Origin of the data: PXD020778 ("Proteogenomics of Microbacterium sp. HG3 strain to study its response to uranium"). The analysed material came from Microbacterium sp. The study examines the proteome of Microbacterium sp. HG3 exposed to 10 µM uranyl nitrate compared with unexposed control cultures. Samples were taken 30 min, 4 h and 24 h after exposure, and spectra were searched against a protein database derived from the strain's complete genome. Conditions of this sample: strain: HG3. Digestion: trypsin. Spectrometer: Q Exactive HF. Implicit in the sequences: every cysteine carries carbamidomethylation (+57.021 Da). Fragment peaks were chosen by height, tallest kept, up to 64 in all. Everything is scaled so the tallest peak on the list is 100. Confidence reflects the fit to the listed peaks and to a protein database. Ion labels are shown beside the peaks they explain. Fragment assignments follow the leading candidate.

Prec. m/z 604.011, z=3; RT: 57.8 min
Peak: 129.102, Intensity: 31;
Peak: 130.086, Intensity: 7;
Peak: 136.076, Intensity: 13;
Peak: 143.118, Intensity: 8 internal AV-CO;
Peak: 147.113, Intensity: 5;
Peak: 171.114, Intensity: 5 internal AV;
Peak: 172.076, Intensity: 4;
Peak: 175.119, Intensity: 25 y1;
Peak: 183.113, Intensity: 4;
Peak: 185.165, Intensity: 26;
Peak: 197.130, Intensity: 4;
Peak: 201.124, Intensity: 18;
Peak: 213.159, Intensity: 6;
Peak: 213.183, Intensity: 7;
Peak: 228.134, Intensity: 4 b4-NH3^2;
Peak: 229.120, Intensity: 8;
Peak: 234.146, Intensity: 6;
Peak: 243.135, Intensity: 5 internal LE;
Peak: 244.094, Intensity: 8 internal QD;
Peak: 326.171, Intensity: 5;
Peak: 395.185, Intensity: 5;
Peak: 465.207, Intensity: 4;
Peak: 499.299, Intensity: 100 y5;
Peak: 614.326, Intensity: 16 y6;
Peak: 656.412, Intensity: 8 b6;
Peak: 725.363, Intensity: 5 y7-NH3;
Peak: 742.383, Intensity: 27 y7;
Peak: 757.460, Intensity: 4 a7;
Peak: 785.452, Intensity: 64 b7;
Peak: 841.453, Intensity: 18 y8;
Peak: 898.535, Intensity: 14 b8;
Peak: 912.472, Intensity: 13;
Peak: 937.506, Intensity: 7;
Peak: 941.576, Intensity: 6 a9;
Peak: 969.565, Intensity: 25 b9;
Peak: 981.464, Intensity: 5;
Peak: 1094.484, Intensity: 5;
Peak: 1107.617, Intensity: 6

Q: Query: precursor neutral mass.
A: With 1.00728 as the proton mass, (m/z − 1.00728) × 3 = 1809.011 Da.

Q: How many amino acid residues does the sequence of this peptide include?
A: The peptide is 17 residues long.

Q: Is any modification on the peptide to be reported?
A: Modifications to report: none.

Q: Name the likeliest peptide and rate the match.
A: TRTLALEIAVQDPAGVR
P(correct): 0.99

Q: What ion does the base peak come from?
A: Peak m/z 499.299 -> y5: the last 5 residues (PAGVR), charge 1+.

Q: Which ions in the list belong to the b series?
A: b6, b7, b8 and b9.

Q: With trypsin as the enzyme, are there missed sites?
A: 1 in total, after R2.